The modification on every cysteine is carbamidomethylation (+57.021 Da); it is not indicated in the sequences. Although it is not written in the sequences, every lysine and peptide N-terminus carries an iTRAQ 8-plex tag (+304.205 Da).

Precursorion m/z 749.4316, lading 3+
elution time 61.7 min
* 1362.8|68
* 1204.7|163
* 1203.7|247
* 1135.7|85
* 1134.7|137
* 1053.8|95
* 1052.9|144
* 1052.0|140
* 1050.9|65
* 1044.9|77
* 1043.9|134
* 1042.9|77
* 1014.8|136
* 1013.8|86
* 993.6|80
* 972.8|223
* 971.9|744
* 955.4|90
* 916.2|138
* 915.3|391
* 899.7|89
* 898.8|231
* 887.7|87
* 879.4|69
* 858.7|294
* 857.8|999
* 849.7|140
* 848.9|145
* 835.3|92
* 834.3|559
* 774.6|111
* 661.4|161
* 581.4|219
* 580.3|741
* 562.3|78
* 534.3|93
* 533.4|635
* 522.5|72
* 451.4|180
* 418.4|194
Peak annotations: 451.4 y3 | 580.3 y4 | 879.4 y7 | 993.6 y8 | 1203.7 y10 | 857.8 y14++ | 915.3 y15++ | 418.4 b1 | 533.4 b2 | 661.4 b3 | 774.6 b4 | 887.7 b5 | 522.5 b6++ | 834.3 b12++ | 898.8 b13++ | 955.4 b14++ | 562.3 y4-H2O | 534.3 b2 iso1 | 581.4 y4 iso1 | 1204.7 y10 iso1
Rank 1: IDQLIRPINALDELYR 0.99
PTMs: only the fixed ones
Calculated mass: 2245.2737 Da
Error: -0.3 ppm
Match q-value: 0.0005
Precursor neutral mass: 2245.273 Da
Residues whose order the peaks leave open: P7-I8, A10-D12, Y15-R16

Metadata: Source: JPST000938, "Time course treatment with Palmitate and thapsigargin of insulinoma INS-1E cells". The sample is from Rattus rattus. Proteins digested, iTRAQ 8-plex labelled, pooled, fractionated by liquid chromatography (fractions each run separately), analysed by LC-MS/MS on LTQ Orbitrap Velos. Sample details: material: INS-1E insulinoma cells; strain: INS-1E. The enzyme used for digestion was trypsin. Which instrument and fragmentation? LTQ Orbitrap Velos and CID. Expect fragment mass errors of up to 0.5 m/z.